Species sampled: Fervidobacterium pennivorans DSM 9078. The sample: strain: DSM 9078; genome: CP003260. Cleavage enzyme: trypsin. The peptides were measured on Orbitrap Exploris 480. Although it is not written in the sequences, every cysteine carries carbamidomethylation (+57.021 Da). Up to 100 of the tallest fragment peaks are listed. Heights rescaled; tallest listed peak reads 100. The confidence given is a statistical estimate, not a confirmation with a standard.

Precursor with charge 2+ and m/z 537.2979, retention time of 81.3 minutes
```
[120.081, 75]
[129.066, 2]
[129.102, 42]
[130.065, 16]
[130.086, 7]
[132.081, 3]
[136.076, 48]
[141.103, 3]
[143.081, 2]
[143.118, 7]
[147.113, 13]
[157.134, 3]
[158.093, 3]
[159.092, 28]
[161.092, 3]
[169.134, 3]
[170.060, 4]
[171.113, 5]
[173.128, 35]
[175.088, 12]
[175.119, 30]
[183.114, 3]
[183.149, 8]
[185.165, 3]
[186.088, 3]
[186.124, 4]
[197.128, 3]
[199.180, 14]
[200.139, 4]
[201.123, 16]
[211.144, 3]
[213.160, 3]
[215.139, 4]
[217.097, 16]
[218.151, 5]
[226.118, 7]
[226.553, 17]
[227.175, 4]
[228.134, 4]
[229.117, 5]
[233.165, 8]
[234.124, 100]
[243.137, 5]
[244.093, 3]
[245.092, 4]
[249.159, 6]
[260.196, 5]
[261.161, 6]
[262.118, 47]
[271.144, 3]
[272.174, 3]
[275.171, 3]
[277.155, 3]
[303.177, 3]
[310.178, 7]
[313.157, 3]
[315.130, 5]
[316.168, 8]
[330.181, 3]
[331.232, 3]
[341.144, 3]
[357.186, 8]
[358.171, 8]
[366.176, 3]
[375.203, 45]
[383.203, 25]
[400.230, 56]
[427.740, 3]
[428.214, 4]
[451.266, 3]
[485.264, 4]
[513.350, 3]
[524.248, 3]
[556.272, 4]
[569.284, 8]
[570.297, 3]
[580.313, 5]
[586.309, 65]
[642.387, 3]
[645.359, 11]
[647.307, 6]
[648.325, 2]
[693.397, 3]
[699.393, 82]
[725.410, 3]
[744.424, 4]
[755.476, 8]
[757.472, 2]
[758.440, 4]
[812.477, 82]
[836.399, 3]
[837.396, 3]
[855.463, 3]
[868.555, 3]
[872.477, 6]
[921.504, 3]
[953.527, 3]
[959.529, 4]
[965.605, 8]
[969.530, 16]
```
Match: NFLLWPQR
ID confidence: almost certain
Modified residues: none
Calculated monoisotopic mass: 1072.5818 Da
Error: -0.5 ppm
Share of listed intensity explained: 58%
Organism: Fervidobacterium pennivorans
Precursor neutral mass: 1072.581 Da
Cleavage: one end was not made by the enzyme
Ion assignments:
imm F: 120.081
y1-NH3: 158.093
imm W: 159.092
y1: 175.119
int(LL-CO): 199.180
int(PQ): 226.118
int(LL): 227.175
int(FL-CO): 233.165
a2: 234.124
b2-NH3: 245.092
int(FL): 261.161
b2: 262.118
y2: 303.177
b3-NH3: 358.171
b3: 375.203
y3-NH3: 383.203
y3: 400.230
y4-NH3: 569.284
y4: 586.309
y5: 699.393
y6: 812.477